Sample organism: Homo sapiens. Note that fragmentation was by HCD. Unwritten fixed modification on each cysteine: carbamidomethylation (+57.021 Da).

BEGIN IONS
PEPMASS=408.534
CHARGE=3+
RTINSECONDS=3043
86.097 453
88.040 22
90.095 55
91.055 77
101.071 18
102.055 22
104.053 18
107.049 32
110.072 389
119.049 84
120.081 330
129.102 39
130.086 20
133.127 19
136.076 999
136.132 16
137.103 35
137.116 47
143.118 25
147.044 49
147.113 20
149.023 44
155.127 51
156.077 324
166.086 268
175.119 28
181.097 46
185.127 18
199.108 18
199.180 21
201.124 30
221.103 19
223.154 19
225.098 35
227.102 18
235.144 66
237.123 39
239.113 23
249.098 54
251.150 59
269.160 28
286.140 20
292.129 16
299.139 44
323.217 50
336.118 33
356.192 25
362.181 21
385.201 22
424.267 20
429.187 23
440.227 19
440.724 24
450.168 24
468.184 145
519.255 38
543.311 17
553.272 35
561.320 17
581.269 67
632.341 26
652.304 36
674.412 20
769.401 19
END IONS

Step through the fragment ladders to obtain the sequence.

The neutral mass is 1222.580 Da for the 3+ precursor at m/z 408.534.

Reading the y ions from the C-terminus, with water plus a proton (19.018) as the start:
y1 156.077: +137.059 = H
y2 269.160: +113.083 = L/I
y3 356.192: +87.032 = S
y4 519.255: +163.063 = Y
y5 632.341: +113.086 = L/I
y6 769.401: +137.060 = H
Remainder from the last y ion to MH+: 454.19 = a gap of unknown composition

These singly charged ions give only part of the sequence: [454.19 Da]HLYSLH. Mass does not tell L from I, so L stands for either.

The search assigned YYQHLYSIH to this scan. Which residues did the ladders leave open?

454.19 = YYQ (calculated 454.185)
Whole peptide: calculated 1222.577 Da, measured 1222.580.

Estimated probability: 99%
Fragment ions:
* 156.077 = y1 +H
* 269.160 = y2 +I
* 356.192 = y3 +S
* 519.255 = y4 +Y
* 632.341 = y5 +L
* 769.401 = y6 +H
* 385.201 = y6 2+
* 251.150 = y2-H2O
* 440.227 = y7-H2O 2+
* 440.724 = y7-NH3 2+
* 299.139 = a2
* 201.124 = internal SI
* 292.129 = internal YQ
* 429.187 = internal YQH
* 86.097 = immonium L/I
* 101.071 = immonium Q
* 110.072 = immonium H
* 136.076 = immonium Y